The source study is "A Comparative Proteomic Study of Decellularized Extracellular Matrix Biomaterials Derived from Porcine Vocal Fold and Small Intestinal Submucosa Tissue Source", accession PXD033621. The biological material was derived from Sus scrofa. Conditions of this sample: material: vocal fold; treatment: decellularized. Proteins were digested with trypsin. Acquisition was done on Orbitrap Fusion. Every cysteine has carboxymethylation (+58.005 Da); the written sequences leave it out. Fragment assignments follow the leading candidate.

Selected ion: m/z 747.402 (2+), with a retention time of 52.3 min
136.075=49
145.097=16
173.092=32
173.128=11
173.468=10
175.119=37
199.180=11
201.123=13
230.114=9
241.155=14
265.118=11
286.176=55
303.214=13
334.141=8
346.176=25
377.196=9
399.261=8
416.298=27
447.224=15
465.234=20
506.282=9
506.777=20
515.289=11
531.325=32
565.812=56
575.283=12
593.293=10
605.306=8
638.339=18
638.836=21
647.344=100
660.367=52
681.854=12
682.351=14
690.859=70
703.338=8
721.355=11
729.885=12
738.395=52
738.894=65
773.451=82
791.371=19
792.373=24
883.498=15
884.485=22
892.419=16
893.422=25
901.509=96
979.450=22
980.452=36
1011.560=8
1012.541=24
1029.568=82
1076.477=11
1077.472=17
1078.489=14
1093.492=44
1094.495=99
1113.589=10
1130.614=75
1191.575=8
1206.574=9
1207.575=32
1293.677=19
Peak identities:
immonium Y	136.075
a2	173.128
y1	175.119
b2	201.123
TQ internal	230.114
YT internal	265.118
y2	303.214
b3-H2O	346.176
y3	416.298
b4-H2O	447.224
b4	465.234
y8-H2O++	506.282
y8-NH3++	506.777
y8++	515.289
y4	531.325
y9++	565.812
b5-H2O	575.283
b5	593.293
y10-H2O++	638.339
y10-NH3++	638.836
y10++	647.344
y5	660.367
y11-H2O++	681.854
y11-NH3++	682.351
y11++	690.859
b6-H2O	703.338
b6	721.355
parent-H2O++	738.395
parent-NH3++	738.894
y6	773.451
y7-H2O	883.498
y7-NH3	884.485
y7	901.509
y8-H2O	1011.560
y8-NH3	1012.541
y8	1029.568
y9-NH3	1113.589
y9	1130.614
y10	1293.677
Rank 1: LSYTQQLEDLKR
Certainty: almost certain, 99%
Modified residues: none; Calculated mass: 1492.7886 Da; Share of listed intensity explained: 69%; Bond coverage: 11 of 11; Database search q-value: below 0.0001; Order not shown by the fragments: none
Looks chimeric with: TALINSTGEEVAMR (2+, m/z 746.38): b2 173.092, b3 286.176, y3 377.196, b4 399.261, y5 605.306, y7 791.371, y8 892.419, y9 979.450, y10 1093.492, y11 1206.574